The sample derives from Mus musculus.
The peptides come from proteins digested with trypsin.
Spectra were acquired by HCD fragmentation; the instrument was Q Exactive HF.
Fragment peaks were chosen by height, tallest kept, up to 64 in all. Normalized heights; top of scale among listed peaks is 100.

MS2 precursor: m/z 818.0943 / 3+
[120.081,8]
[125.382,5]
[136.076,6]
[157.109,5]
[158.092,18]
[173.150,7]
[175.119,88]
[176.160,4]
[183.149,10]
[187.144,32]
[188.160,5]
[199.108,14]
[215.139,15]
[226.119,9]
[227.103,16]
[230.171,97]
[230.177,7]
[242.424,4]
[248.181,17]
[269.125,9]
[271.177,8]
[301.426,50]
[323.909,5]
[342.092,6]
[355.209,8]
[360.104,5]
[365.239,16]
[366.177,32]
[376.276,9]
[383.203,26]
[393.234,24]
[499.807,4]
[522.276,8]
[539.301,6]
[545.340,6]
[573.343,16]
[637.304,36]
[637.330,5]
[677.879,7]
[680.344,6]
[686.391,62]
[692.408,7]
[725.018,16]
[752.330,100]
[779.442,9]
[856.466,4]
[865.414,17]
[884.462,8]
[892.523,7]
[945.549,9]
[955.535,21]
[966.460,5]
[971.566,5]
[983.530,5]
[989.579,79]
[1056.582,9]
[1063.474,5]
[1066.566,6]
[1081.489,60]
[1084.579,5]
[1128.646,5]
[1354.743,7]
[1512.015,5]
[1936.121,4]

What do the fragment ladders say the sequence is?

The neutral mass calculated from the precursor m/z 818.0943 and charge 3+ is 2451.261 Da.

y ladder from the C-terminus, baseline water + proton = 19.018:
y1 175.119: +156.101 = R
y(n) 545.340: +370.221 = an unassigned stretch
y(n) 692.408: +147.068 = F
y(n) 779.442: +87.034 = S
y(n) 892.523: +113.081 = L/I
y(n) 989.579: +97.056 = P
From the final y ion to the whole peptide (MH+): 1462.69 = an unassigned stretch

Reading the b ions from the N-terminus, with a proton (1.007) as the start:
b1 393.234: +392.227 = Y with the terminal +229.16
b2 522.276: +129.042 = E
b3 637.304: +115.028 = D
b4 752.330: +115.026 = D
b5 865.414: +113.084 = L/I
b6 966.460: +101.046 = T
b7 1081.489: +115.029 = D

b 1081.489 plus y 989.579 differs from the neutral mass plus two protons by 382.21 = an unassigned stretch

Reading, N- to C-terminus: [+229.1629]-YEDDLTD[382.21]PLSF[370.221]R (unresolved stretches are given as masses). L is written for L/I.

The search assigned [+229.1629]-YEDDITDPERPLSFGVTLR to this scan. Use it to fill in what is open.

382.21 Da is PER, whose residues add up to 382.196.
370.221 Da is GVTL, whose residues add up to 370.222.
The whole peptide comes to 2451.248 Da, against 2451.261 measured.

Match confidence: near certain, 99%
Assignments: 120.08 (imm F), 136.08 (imm Y), 157.11 (y1-H2O), 158.09 (y1-NH3), 175.12 (y1), 187.14 (internal IT-CO), 199.11 (internal PE-CO), 215.14 (internal IT), 227.10 (internal PE), 230.17 (whole tag), 271.18 (y2-NH3), 342.09 (internal EDD-H2O), 360.10 (internal EDD), 365.24 (a1), 383.20 (internal PER), 393.23 (b1), 522.28 (b2), 545.34 (y5), 573.34 (y10++), 637.30 (b3), 677.88 (y12-NH3++), 686.39 (y12++), 692.41 (y6), 752.33 (b4), 779.44 (y7), 865.41 (b5), 892.52 (y8), 966.46 (b6), 971.57 (y9-H2O), 989.58 (y9), 1063.47 (b7-H2O), 1081.49 (b7), 1128.65 (y10-NH3), 1354.74 (y12-NH3)